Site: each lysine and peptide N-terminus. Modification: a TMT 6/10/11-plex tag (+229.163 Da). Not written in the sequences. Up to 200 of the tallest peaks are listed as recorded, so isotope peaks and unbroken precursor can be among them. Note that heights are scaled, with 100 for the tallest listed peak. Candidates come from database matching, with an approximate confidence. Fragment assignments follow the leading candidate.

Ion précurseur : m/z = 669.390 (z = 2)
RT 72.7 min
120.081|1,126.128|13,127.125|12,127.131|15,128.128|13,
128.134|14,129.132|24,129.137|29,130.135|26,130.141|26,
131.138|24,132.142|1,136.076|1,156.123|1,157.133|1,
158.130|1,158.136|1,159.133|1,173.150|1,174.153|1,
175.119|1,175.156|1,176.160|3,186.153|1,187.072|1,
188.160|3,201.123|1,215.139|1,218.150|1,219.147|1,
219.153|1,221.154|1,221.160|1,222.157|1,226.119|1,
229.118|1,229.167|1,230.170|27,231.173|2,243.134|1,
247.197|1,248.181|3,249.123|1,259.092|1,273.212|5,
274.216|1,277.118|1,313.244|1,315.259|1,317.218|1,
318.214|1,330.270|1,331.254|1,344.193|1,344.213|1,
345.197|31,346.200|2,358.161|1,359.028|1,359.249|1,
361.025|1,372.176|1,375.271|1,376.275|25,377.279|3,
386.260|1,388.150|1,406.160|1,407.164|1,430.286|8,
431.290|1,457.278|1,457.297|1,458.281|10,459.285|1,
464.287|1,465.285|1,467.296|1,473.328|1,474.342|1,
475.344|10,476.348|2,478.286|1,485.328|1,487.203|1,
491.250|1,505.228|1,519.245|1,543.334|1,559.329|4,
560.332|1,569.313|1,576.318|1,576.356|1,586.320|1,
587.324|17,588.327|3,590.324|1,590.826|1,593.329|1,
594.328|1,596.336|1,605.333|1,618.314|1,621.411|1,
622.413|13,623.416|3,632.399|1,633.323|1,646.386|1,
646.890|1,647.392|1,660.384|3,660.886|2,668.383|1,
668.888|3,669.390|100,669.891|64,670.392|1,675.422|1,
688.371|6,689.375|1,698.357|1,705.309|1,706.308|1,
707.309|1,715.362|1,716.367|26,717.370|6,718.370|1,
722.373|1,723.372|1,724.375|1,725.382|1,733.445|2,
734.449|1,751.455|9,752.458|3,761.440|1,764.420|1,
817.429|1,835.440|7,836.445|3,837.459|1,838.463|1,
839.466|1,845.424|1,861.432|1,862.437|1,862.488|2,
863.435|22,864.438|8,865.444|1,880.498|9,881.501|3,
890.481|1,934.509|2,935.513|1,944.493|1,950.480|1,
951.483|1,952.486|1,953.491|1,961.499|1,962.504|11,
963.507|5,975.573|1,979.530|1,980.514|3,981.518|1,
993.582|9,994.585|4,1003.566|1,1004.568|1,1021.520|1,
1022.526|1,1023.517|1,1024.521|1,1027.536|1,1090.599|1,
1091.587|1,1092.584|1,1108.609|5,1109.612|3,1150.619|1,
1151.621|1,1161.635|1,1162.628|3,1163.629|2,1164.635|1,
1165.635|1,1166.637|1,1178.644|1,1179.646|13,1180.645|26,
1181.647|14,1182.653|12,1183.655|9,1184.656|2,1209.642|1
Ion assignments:
  120.081 F immonium
  126.128 reporter ion
  127.125 reporter ion
  127.131 reporter ion
  128.128 reporter ion
  128.134 reporter ion
  129.132 reporter ion
  129.137 reporter ion
  130.135 reporter ion
  130.141 reporter ion
  131.138 reporter ion
  132.142 reporter ion M+1
  215.139 int IE-CO
  230.170 whole tag
  231.173 whole tag M+1
  243.134 int IE
  249.123 int EF-CO
  259.092 int EE
  277.118 int EF
  345.197 b1
  346.200 b1 M+1
  359.249 y1-NH3
  372.176 int IEE
  376.275 y1
  377.279 y1 M+1
  388.150 int EEF-H2O
  406.160 int EEF
  407.164 int EEF M+1
  430.286 a2
  431.290 a2 M+1
  458.281 b2
  459.285 b2 M+1
  475.344 y2
  476.348 y2 M+1
  505.228 int EEFV
  519.245 int IEEF
  559.329 a3
  560.332 a3 M+1
  569.313 b3-H2O
  587.324 b3
  588.327 b3 M+1
  622.413 y3
  623.416 y3 M+1
  660.384 p-H2O(2+)
  660.886 p-H2O(2+) M+1
  669.390 p(2+)
  669.891 p(2+) M+1
  670.392 p(2+) M+2
  688.371 a4
  689.375 a4 M+1
  698.357 b4-H2O
  716.367 b4
  717.370 b4 M+1
  718.370 b4 M+2
  733.445 y4-H2O
  734.449 y4-H2O M+1
  751.455 y4
  752.458 y4 M+1
  835.440 a5
  836.445 a5 M+1
  845.424 b5-H2O
  862.488 y5-H2O
  863.435 b5
  864.438 b5 M+1
  865.444 b5 M+2
  880.498 y5
  881.501 y5 M+1
  934.509 a6
  935.513 a6 M+1
  944.493 b6-H2O
  962.504 b6
  963.507 b6 M+1
  975.573 y6-H2O
  993.582 y6
  994.585 y6 M+1
Putative IDs: {"DIEEFVK": 0.99}
Chemical formula: C56[13C]8H102N10[15N]2O18 | Monoisotopic mass: 1336.7644 Da | Matched intensity: 82% | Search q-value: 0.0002 | Order taken from the database: none

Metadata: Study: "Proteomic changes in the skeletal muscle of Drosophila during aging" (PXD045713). This sample is of Drosophila melanogaster origin. Conditions of this sample: run type: fraction series; strain: w1118; material: thorax (skeletal muscle), male; mixed conditions: age 1 week and 8 weeks; fraction: 9. Enzymatic digestion was performed using trypsin. These are HCD spectra acquired on Orbitrap Fusion.